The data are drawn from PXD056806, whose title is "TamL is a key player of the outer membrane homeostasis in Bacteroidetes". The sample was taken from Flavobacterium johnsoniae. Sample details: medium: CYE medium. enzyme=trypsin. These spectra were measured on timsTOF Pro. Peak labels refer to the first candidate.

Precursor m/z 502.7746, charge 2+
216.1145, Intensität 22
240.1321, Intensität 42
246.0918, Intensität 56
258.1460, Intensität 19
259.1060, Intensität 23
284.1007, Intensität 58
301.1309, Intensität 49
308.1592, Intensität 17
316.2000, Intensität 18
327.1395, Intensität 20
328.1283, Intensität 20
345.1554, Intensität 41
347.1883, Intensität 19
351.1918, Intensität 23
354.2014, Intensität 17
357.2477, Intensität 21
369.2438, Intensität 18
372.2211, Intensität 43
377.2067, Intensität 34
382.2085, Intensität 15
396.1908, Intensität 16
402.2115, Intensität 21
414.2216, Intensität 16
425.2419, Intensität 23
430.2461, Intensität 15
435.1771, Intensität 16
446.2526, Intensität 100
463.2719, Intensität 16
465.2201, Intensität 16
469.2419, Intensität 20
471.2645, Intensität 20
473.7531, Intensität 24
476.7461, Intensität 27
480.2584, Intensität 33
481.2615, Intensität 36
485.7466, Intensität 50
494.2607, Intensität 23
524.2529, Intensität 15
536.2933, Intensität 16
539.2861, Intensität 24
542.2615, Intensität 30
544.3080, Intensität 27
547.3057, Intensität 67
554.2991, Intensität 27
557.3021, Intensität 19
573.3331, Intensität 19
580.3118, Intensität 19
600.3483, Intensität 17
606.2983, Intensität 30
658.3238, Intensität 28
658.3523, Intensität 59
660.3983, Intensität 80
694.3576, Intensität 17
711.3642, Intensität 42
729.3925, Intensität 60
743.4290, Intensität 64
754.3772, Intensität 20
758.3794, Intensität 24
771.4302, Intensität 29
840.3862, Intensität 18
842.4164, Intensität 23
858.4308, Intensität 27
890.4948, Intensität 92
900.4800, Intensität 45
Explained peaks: 258.1460 is y2-H2O, 327.1395 is b3-H2O, 328.1283 is b3-NH3, 345.1554 is b3, 347.1883 is y3, 372.2211 is y7^2+, 446.2526 is y4, 494.2607 is prec-NH3^2+, 542.2615 is b5-NH3, 547.3057 is y5, 658.3523 is b6, 660.3983 is y6, 729.3925 is b7, 743.4290 is y7, 858.4308 is b8, 890.4948 is y8
Hits:
* NFT[-18.0106]LTVAEK [90%]
Modifications: dehydration on T3 | Cleavages seen: 8 of 8 | Species: Flavobacterium johnsoniae